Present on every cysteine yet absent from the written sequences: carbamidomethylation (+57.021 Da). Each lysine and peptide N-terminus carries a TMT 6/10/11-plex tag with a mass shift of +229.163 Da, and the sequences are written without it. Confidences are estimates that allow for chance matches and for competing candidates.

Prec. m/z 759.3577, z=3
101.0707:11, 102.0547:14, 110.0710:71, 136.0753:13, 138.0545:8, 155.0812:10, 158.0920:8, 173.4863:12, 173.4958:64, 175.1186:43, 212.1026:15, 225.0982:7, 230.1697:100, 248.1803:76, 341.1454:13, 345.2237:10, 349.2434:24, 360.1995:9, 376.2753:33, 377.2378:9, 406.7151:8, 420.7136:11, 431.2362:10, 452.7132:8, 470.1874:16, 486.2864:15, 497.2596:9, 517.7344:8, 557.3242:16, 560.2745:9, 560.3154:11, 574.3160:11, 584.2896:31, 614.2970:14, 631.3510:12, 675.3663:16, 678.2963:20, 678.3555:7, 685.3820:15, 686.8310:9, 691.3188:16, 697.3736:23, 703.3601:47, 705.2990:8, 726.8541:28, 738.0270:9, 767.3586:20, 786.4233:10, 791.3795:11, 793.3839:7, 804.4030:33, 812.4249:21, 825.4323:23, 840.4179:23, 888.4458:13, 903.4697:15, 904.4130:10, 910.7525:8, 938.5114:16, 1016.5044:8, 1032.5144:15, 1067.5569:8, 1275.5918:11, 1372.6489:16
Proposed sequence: FM[Oxidation]NEHPGGEEVLMEQAGR - 99%
Modified residues: oxidation on M2; Chemical formula: C93[13C]4H151N26[15N]O32S2; Monoisotopic mass: 2275.0564 Da; Precursor mass error: -2.3 ppm; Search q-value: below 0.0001; Observed mass: 2275.051 Da
Fragment matches:
101.0707: Imm-Q
102.0547: Imm-E
110.0710: Imm-H
158.0920: y(1)-NH3+
175.1186: y(1)+
212.1026: internal-PGG
230.1697: intact tag
341.1454: internal-PGGE
349.2434: a(1)+
377.2378: b(1)+
431.2362: y(4)+
452.7132: b(5)++
470.1874: internal-PGGEE
560.2745: y(5)+
574.3160: b(3)-CH4SO+
678.2963: b(10)-H2O++
686.8310: y(13)++
691.3188: y(6)+
703.3601: b(4)-CH4SO+
738.0270: precursor-CH4SO+++
767.3586: b(4)+
793.3839: b(12)++
804.4030: y(7)+
840.4179: b(5)-CH4SO+
903.4697: y(8)+
904.4130: b(5)+
1032.5144: y(9)+
1275.5918: y(12)+
1372.6489: y(13)+

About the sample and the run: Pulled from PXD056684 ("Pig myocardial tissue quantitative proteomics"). This sample is of Sus scrofa domesticus origin. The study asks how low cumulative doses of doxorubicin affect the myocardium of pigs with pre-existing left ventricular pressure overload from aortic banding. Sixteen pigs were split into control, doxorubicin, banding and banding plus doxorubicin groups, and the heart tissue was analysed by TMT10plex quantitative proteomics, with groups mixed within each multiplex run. Sample details: strain: Large White; material: myocardial tissue. Digestion of the proteins employed trypsin. The measurements used Orbitrap Fusion as the mass spectrometer and HCD for fragmentation.